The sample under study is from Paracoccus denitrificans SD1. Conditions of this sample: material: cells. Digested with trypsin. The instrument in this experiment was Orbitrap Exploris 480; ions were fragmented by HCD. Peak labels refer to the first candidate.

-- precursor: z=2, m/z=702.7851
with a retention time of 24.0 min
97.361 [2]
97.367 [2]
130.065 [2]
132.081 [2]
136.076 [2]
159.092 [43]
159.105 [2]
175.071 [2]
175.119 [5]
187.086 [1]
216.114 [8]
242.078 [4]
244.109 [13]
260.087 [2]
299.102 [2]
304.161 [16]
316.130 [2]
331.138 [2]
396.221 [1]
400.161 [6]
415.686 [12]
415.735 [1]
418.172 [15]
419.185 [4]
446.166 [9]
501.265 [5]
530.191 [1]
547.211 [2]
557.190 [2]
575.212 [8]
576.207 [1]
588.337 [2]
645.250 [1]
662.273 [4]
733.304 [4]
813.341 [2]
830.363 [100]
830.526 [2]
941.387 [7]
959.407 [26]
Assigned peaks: y1 +R at 175.119, y2 +E at 304.161, y3 +D at 419.185, y5 +NE at 662.273, y6 +A at 733.304, y7 +P at 830.363, y7++ at 415.686, y8 +E at 959.407, b3 +DSG at 260.087, b4 +W at 446.166, b5 +E at 575.212, y5-NH3 at 645.250, y7-NH3 at 813.341, y8-H2O at 941.387, b3-H2O at 242.078, a2 at 175.071, a4 at 418.172, a5 at 547.211, int(GW-CO) at 216.114, int(GW) at 244.109, int(WE) at 316.130, int(SGW) at 331.138, Imm-W at 159.092
Top hit: DSGWEPANEDER
Confidence: very strong
Other contenders: none
Modifications: none
Precursor mass error: -2.4 ppm
Explained intensity: 88%
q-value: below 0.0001
Protein: 3-oxoacyl-[acyl-carrier-protein] synthase 2 (Pden_2904, A1B644)
Protein positions: 93-104
Observed mass: 1403.556 Da